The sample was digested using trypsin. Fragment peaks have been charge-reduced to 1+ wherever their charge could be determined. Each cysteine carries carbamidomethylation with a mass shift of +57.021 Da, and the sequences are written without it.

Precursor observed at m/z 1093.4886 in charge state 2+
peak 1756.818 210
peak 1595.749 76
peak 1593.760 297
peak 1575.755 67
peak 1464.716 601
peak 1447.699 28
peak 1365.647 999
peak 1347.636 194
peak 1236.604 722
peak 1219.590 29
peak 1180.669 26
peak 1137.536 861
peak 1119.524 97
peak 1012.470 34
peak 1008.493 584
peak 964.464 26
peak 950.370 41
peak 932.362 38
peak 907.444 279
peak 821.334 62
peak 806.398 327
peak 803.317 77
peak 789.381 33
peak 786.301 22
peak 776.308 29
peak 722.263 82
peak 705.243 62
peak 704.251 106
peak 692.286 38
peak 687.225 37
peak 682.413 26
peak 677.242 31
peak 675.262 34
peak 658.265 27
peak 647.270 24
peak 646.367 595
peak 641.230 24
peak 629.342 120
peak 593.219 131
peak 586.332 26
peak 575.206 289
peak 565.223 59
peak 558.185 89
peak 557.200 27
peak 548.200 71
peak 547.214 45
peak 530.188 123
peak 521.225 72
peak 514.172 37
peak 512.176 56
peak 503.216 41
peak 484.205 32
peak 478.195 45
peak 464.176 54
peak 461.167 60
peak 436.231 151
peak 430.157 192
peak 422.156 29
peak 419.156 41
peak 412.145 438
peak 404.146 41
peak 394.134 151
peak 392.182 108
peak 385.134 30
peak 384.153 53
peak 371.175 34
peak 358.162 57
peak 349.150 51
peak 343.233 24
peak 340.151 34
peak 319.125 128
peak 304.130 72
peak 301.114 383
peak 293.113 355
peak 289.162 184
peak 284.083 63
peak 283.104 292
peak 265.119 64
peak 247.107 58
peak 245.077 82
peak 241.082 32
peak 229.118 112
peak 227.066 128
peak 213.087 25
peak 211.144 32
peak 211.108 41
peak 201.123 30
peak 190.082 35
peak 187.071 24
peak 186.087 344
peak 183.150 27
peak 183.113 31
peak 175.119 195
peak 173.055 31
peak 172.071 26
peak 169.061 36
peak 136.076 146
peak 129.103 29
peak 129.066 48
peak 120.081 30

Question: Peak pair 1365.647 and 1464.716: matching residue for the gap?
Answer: gap=99.069; residue=valine (V); residue mass=99.068

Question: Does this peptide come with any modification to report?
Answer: No modifications to list.

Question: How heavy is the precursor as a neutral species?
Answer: Take the m/z, subtract 1.00728, multiply what remains by 2, and you get 2184.963 Da.

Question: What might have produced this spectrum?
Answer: EDGQYEVEVETTCPLFNR [confident]

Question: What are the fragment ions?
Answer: 120.081 [Imm-F] | 136.076 [Imm-Y] | 173.055 [DG internal] | 175.119 [y1+] | 183.150 [PL-CO internal] | 186.087 [GQ internal] | 201.123 [EV-CO internal] | 211.108 [EV-H2O internal] | 211.144 [PL internal] | 227.066 [b2-H2O+] | 229.118 [EV internal] | 245.077 [b2+] | 265.119 [YE-CO internal] | 289.162 [y2+] | 293.113 [YE internal] | 301.114 [DGQ internal] | 340.151 [EVE-H2O internal] | 349.150 [GQY internal] | 358.162 [EVE internal] | 371.175 [CPL internal] | 392.182 [YEV internal] | 412.145 [b4-H2O+] | 430.157 [b4+] | 436.231 [y3+] | 464.176 [DGQY internal] | 478.195 [GQYE internal] | 521.225 [YEVE internal] | 565.223 [a5+] | 575.206 [b5-H2O+] | 593.219 [b5+] | 629.342 [y5-NH3+] | 646.367 [y5+] | 704.251 [b6-H2O+] | 722.263 [b6+] | 803.317 [b7-H2O+] | 806.398 [y6+] | 821.334 [b7+] | 907.444 [y7+] | 932.362 [b8-H2O+] | 950.370 [b8+] | 1008.493 [y8+] | 1119.524 [y9-H2O+] | 1137.536 [y9+] | 1236.604 [y10+] | 1347.636 [y11-H2O+] | 1365.647 [y11+] | 1447.699 [y12-NH3+] | 1464.716 [y12+] | 1575.755 [y13-H2O+] | 1593.760 [y13+] | 1756.818 [y14+]

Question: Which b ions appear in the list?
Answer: b2, b4, b5, b6, b7 and b8.

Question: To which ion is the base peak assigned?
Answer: The ion y11+ gives the peak at m/z 1365.647; it corresponds to the last 11 residues (EVETTCPLFNR), charge 1+.

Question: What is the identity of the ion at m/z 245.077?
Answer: The peak at m/z 245.077 is the ion b2+, which here means the first 2 residues (ED), charge 1+.